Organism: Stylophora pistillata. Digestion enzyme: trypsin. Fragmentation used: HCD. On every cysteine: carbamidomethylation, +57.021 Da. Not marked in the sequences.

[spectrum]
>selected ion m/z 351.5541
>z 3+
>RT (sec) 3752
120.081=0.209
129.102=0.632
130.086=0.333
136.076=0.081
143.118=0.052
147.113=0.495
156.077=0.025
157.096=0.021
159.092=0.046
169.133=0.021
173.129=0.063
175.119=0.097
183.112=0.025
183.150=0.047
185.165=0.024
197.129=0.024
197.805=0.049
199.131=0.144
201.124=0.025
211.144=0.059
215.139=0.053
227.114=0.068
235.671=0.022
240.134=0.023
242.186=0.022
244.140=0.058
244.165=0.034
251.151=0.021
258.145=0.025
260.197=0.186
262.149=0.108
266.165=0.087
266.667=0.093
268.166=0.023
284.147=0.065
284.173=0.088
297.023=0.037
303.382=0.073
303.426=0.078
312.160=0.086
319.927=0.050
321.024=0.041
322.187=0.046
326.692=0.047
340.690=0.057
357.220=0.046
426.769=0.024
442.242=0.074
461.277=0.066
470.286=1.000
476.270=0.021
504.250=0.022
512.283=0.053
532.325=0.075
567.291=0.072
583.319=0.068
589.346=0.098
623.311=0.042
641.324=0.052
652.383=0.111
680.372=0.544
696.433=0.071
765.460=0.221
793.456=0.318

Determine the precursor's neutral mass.
1051.640 Da, obtained as 3 × (m/z − 1.00728).

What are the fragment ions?
129.102 → y1-H2O
130.086 → y1-NH3
147.113 → y1
173.129 → a2
183.112 → b2-H2O
183.150 → internal PL-CO
201.124 → b2
211.144 → internal PL
235.671 → y4^2+
242.186 → y2-H2O
244.140 → internal SR
260.197 → y2
340.690 → b6^2+
426.769 → y7^2+
461.277 → y8-H2O^2+
470.286 → y8^2+
583.319 → b5
680.372 → b6
696.433 → y6
765.460 → a7
793.456 → b7

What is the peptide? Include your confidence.
ISRPEPLIK (0.99)

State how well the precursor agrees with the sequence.
Calc. m/z 351.5536, error +1.4 ppm.

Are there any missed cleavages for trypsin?
None were missed.

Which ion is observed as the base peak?
m/z 470.286 is y8^2+: the last 8 residues (SRPEPLIK), charge 2+.